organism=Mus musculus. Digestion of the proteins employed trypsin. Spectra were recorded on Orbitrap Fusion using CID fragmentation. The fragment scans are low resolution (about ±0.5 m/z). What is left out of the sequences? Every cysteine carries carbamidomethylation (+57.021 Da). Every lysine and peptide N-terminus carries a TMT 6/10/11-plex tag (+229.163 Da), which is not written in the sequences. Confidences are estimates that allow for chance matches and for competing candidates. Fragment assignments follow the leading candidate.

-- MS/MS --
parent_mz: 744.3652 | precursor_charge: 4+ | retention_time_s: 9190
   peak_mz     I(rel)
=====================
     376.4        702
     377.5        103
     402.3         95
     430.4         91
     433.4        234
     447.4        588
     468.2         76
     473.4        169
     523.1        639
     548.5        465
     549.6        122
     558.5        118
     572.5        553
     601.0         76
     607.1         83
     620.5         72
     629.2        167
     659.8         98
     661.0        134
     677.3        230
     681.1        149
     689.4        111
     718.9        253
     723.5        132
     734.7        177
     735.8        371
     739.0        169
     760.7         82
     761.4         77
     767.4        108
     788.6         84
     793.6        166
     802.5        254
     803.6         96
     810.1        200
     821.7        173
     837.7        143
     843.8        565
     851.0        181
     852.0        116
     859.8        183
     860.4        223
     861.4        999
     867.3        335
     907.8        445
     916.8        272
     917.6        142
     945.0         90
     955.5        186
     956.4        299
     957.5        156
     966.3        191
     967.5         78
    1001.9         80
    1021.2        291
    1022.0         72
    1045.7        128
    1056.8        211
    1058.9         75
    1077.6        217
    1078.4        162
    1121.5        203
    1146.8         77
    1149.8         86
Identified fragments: -
Sequence: unassigned
Precursor neutral mass: 2973.432 Da